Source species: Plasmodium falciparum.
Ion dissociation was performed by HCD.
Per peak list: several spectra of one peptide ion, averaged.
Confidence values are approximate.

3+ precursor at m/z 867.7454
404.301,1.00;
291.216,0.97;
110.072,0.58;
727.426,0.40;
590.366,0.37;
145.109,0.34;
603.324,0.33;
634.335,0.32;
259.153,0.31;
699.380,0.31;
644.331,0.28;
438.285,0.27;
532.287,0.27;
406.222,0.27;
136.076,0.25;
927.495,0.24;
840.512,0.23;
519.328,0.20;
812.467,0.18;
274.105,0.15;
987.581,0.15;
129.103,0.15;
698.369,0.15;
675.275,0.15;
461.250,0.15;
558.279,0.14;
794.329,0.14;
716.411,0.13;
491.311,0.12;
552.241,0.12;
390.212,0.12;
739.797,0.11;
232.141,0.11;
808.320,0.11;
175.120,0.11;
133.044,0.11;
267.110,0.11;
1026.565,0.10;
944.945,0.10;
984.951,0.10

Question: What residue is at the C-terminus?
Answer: Residue: lysine (K).

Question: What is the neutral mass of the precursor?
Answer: Take the m/z, subtract 1.00728, multiply what remains by 3, and you get 2600.214 Da.

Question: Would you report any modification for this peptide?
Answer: Yes, as follows: an iTRAQ 4-plex tag on the N-terminus, carbamidomethylation on C6 and an iTRAQ 4-plex tag on K19.

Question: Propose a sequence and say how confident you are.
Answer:
  [iTRAQ4plex]-NFLNGC[Carbamidomethyl]HDMDEHFLHADLK[iTRAQ4plex] - secure

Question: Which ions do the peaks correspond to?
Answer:
ion	m/z
y2	404.301
y1	291.216
H immonium	110.072
y5	727.426
y4	590.366
intact tag	145.109
b1	259.153
b2	406.222
y6	840.512
y3	519.328
y7	987.581
a3	491.311
C(cam) immonium	133.044
int EH	267.110
y15^2	984.951

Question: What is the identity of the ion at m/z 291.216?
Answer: m/z 291.216 is assigned as y1, that is, the last residue (K), charge 1+.

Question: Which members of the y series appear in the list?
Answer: y1, y2, y3, y4, y5, y6, y7 and y15.